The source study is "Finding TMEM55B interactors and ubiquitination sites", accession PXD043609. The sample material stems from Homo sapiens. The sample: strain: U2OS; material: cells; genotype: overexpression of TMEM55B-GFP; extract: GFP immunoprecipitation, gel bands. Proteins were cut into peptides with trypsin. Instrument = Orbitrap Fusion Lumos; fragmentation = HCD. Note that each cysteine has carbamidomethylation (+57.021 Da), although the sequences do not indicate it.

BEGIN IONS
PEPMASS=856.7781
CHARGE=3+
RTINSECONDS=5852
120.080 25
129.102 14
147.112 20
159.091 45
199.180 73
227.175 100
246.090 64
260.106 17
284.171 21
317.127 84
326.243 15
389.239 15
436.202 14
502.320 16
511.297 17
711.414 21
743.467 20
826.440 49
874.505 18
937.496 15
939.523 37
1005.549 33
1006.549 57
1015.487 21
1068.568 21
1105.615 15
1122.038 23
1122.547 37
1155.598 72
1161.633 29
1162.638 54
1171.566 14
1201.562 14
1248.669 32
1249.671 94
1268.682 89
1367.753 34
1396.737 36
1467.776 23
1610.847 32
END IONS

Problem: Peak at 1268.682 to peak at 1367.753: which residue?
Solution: Measured gap 99.071 versus residue mass 99.068: a match to valine (V).

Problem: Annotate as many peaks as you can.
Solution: y1-H2O (129.10) | y1 (147.11) | Imm-W (159.09) | a2 (199.18) | b2 (227.18) | int. VC (260.11) | y2 (284.17) | int. VCG (317.13) | b3 (326.24) | y4 (511.30) | y6 (711.41) | y7 (826.44) | y8 (939.52) | b11 (1015.49) | y9 (1068.57) | y21(2+) (1122.04) | y21(2+) iso1 (1122.55) | y10 (1155.60) | y22(2+) (1171.57) | b12 (1201.56) | y11 (1268.68) | y12 (1367.75) | y14 (1610.85)

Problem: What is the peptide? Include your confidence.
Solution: ILVCGGDGSVGWVLSEIDSLNLHK
Confidence: confident

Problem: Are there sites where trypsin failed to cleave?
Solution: No.

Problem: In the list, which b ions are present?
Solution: b2, b3, b11 and b12.

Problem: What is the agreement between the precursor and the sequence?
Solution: Error in ppm: +2.8 (calculated m/z 856.7757).